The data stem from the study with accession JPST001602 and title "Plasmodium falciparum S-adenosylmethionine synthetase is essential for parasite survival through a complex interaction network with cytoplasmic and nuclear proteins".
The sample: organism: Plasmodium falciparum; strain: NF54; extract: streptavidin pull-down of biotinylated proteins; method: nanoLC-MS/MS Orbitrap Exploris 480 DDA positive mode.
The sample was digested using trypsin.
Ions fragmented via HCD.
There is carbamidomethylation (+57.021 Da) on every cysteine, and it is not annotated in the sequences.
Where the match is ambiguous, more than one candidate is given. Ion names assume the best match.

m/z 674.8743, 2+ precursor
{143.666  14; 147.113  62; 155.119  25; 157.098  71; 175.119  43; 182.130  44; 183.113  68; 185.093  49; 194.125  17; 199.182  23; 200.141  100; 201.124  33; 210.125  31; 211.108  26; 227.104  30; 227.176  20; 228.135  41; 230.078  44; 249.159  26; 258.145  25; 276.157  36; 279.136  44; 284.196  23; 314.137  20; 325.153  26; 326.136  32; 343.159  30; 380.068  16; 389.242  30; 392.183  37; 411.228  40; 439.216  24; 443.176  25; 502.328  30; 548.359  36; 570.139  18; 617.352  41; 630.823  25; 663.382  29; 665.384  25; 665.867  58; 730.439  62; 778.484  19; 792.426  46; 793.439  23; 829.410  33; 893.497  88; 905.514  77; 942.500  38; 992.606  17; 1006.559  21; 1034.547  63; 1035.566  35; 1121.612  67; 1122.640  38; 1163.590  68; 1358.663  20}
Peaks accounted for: y1 147.113, y2 276.157, y3 389.242, y4 502.328, y5 617.352, y6 730.439, y7 893.497, y9 1121.612, b2 228.135, b3 343.159, y2-H2O 258.145, b2-H2O 210.125, b2-NH3 211.108, b3-H2O 325.153, b3-NH3 326.136, b4-NH3 439.216, b7-H2O 829.410, b8-H2O 942.500, a2 200.141, precursor-H2O^2 665.867, LL-CO internal 199.182, LL internal 227.176, DLY internal 392.183
Matches: {"QVDLYIDLLEK": "very strong"}
Modifications: none
Monoisotopic mass: 1347.7286 Da
Matched intensity: 45%
Bond coverage: 9 of 10
Residues whose order the peaks leave open: Q1-V2
Likely also present: SPEELEDLFLR (2+, m/z 674.35): y1 175.119, b2 185.093, b3 314.137, b4 443.176, y4 548.359, y5 663.382, y6 792.426, y7 905.514